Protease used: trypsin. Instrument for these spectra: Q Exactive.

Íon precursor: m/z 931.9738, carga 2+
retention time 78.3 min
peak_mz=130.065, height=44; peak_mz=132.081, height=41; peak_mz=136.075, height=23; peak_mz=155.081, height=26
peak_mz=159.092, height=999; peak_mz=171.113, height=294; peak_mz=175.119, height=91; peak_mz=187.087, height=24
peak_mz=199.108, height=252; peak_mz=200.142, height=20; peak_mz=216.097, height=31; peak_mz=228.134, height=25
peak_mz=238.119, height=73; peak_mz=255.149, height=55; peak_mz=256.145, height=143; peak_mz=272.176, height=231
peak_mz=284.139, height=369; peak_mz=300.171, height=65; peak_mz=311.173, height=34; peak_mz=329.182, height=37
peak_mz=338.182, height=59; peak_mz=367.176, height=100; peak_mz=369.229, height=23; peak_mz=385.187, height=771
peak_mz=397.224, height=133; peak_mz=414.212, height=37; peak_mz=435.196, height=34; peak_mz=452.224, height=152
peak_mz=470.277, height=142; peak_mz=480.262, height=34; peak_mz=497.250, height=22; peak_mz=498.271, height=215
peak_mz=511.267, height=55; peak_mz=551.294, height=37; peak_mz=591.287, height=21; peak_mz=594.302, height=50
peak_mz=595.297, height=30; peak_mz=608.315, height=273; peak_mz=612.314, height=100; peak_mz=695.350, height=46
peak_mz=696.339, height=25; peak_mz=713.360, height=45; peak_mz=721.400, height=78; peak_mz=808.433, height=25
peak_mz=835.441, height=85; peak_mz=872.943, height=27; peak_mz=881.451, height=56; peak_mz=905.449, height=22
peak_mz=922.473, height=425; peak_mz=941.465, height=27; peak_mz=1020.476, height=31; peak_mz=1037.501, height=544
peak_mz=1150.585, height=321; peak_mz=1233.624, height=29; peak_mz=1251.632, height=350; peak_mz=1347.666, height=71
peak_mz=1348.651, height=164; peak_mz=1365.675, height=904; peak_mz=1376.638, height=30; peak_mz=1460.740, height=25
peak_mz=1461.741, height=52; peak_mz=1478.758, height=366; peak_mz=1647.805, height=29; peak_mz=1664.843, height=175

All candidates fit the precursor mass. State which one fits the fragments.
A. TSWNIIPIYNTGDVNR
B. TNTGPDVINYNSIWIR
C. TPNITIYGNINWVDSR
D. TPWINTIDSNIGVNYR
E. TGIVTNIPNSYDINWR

D
A count of matched b and y ions gives 2 for A, 3 for B, 4 for C, 21 for D and 3 for E.

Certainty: near certain
What each peak is: 136.075: imm Y, 159.092: imm W, 171.113: a2, 175.119: y1, 199.108: b2, 216.097: int NT, 228.134: int IN, 256.145: int PW-CO, 272.176: int WI-CO, 284.139: int PW, 300.171: int WI, 311.173: int INT-H2O, 329.182: int INT, 338.182: y2, 367.176: b3-H2O, 385.187: b3, 397.224: int PWI, 414.212: int WIN, 435.196: y3-NH3, 452.224: y3, 470.277: a4, 480.262: b4-H2O, 498.271: b4, 511.267: int PWIN, 551.294: y4, 591.287: y5-NH3, 594.302: b5-H2O, 608.315: y5, 612.314: b5, 695.350: b6-H2O, 696.339: b6-NH3, 713.360: b6, 721.400: y6, 808.433: b7-H2O, 835.441: y7, 872.943: y15-NH3^2, 881.451: y15^2, 905.449: y8-NH3, 922.473: y8, 941.465: b8, 1020.476: y9-NH3, 1037.501: y9, 1150.585: y10, 1233.624: y11-H2O, 1251.632: y11, 1347.666: y12-H2O, 1348.651: y12-NH3, 1365.675: y12, 1460.740: y13-H2O, 1461.741: y13-NH3, 1478.758: y13, 1647.805: y14-NH3, 1664.843: y14